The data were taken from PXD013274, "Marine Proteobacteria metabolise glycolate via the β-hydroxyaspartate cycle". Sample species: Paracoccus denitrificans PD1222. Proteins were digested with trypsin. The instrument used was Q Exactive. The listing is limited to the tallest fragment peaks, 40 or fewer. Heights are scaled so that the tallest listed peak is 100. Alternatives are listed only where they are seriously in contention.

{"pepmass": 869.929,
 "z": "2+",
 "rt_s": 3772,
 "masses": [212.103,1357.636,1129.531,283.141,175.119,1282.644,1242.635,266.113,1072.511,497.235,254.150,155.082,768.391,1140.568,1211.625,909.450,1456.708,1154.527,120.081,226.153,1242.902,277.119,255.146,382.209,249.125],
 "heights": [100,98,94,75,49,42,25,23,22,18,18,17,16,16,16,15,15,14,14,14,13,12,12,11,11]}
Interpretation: NPAVDIGYQVESGYAR
Estimated confidence: fairly confident, 90%
Chemical formula: C76H115N21O26
Intensity explained: 73%
Bonds covered: 8 of 15
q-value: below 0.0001
Protein: Extracellular solute-binding protein, family 5 (Pden_0239, A1AYK9)
Location: 505-520
Protein's organism: Paracoccus denitrificans
Observed mass: 1737.843 Da
Peak labels:
175.119	y1
212.103	b2
255.146	a3
266.113	b3-NH3
283.141	b3
382.209	b4
497.235	b5
909.450	y8
1072.511	y9
1129.531	y10
1242.635	y11
1357.636	y12
1456.708	y13